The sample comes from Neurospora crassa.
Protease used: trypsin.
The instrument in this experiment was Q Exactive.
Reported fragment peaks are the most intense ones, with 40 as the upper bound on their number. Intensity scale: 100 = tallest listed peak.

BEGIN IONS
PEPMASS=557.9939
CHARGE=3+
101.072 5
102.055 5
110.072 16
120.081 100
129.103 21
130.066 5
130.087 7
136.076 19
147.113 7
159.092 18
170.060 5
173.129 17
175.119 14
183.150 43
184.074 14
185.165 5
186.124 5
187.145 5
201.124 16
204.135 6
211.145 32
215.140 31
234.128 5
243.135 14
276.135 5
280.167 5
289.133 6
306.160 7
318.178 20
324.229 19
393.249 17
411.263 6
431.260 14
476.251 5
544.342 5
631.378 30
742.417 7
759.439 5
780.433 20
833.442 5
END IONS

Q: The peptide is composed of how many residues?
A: It has 15 residues.

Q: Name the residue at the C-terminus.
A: K (lysine).

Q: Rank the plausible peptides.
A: LEPILSIFQSLLNGK
Confidence: confident, 99%

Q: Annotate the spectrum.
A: 147.113 y1+; 204.135 y2+; 318.178 y3+; 431.260 y4+; 544.342 y5+; 631.378 y6+; 759.439 y7+; 243.135 b2+; 129.103 y1-H2O+; 130.087 y1-NH3+; 186.124 y2-H2O+; 742.417 y7-NH3+; 215.140 a2+; 173.129 int LS-CO; 183.150 int PI-CO; 201.124 int LS; 211.145 int PI; 276.135 int FQ; 324.229 int PIL; 411.263 int PILS; 476.251 int SIFQ; 101.072 imm Q; 102.055 imm E; 120.081 imm F

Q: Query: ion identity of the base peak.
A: Ion imm F is the peak at m/z 120.081: the immonium ion of phenylalanine.

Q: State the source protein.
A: Chromosome segregation protein Cse1 (NCU04104, Q1K6V2), residues 717 to 731.